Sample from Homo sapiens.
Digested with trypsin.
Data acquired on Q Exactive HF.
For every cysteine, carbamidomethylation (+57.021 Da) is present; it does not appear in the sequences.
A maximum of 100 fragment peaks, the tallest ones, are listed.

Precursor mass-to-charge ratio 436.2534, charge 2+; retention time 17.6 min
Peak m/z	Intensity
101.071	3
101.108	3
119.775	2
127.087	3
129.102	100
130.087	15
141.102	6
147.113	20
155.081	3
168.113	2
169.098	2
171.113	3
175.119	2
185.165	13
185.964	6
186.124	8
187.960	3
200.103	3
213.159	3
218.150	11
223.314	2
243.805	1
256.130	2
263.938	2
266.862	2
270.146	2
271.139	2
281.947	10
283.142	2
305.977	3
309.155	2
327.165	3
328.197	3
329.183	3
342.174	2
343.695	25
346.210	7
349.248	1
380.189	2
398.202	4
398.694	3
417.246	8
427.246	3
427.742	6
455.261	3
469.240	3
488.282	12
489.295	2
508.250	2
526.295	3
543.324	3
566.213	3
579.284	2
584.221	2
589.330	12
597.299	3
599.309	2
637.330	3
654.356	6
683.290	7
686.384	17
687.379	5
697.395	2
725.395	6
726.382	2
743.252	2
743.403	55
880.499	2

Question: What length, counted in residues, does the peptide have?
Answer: Number of residues: 9.

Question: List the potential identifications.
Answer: KGPTAAQAK
ID confidence: 99%

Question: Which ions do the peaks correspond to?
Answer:
Imm-Q	101.07
a1	101.11
GP-CO internal	127.09
y1-H2O	129.10
y1-NH3	130.09
y1	147.11
GP internal	155.08
b2-H2O	168.11
b2-NH3	169.10
b2	186.12
AQ internal	200.10
y2	218.15
GPT internal	256.13
PTA internal	270.15
AAQ internal	271.14
GPTA internal	327.17
y3-H2O	328.20
y3-NH3	329.18
AAQA internal	342.17
y7(2+)	343.70
y3	346.21
y4	417.25
parent-H2O(2+)	427.25
parent-NH3(2+)	427.74
b5	455.26
PTAAQ internal	469.24
y5	488.28
b6	526.30
y6	589.33
b7-NH3	637.33
b7	654.36
y7	686.38
a8	697.40
b8	725.40
y8-NH3	726.38
y8	743.40

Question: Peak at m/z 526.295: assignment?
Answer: m/z 526.295 is due to b6, that is, the first 6 residues (KGPTAA), charge 1+.

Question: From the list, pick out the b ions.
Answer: b2, b5, b6, b7 and b8.